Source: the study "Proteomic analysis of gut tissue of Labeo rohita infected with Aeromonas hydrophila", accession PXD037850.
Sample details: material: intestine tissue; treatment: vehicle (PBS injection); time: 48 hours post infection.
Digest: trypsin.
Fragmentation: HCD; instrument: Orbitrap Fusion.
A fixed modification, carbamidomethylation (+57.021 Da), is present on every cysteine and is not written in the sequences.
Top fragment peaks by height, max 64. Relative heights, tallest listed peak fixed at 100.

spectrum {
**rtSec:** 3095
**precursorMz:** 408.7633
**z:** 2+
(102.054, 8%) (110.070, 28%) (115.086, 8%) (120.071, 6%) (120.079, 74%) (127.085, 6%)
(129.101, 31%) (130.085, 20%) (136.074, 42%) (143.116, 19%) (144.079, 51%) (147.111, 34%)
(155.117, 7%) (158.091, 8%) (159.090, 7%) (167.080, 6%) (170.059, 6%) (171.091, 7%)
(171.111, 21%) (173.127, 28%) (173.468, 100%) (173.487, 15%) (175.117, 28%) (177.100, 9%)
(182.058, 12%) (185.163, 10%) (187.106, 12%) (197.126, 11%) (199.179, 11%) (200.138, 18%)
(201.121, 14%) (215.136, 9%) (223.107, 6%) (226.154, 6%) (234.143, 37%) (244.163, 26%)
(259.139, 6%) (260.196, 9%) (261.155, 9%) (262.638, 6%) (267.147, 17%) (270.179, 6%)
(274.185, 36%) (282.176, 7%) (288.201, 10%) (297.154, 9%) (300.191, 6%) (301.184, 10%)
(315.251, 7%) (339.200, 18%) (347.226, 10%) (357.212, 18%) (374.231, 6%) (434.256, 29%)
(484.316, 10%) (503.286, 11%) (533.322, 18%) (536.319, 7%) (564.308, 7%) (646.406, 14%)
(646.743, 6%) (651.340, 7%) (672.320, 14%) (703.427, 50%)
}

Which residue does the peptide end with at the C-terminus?
Lysine (K).

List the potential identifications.
IGLVSISK
Confidence: very high, 99%

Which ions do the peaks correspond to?
129.101 [y1-H2O], 130.085 [y1-NH3], 143.116 [a2], 147.111 [y1], 171.111 [b2], 234.143 [y2], 270.179 [internal GLV], 282.176 [internal LVS-H2O], 300.191 [internal LVS], 347.226 [y3], 357.212 [internal GLVS], 434.256 [y4], 533.322 [y5], 646.406 [y6], 703.427 [y7]